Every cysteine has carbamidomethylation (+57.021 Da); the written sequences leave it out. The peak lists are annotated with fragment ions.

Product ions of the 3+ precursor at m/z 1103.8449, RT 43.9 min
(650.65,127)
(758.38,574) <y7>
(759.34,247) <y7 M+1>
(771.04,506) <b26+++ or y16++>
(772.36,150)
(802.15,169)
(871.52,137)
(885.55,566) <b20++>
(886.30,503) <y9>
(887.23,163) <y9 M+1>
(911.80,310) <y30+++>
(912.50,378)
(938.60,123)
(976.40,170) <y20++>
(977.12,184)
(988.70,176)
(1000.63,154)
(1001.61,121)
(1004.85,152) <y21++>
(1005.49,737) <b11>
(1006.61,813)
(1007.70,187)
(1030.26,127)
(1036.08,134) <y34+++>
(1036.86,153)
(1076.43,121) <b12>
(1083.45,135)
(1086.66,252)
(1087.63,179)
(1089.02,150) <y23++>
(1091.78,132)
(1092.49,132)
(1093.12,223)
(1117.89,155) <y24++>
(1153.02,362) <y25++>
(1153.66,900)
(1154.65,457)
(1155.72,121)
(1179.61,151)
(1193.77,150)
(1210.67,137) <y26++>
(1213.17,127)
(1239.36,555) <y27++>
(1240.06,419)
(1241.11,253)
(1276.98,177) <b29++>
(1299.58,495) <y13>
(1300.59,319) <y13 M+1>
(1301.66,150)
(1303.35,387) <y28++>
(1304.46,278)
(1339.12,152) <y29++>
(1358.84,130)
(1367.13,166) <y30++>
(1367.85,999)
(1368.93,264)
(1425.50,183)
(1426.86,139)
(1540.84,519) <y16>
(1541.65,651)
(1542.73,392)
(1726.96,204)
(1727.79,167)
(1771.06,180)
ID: GFSGLDGAKGDAGPAGPKGEPGSP(ox)GENGAP(ox)GQMGPR [less likely]
Measured neutral mass: 3308.513 Da

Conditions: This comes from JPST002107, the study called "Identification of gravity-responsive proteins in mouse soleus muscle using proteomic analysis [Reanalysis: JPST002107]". Sample species: Mus musculus. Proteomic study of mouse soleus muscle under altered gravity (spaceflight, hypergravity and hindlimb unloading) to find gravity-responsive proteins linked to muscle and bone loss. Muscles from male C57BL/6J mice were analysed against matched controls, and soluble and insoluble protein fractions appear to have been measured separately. Experimental condition: strain: C57BL/6J; material: soleus muscle; treatment: hypergravity. Digestion was done with trypsin. The mass spectrometer used for acquisition was LTQ Orbitrap Elite. Fragment tolerance: 0.5 m/z.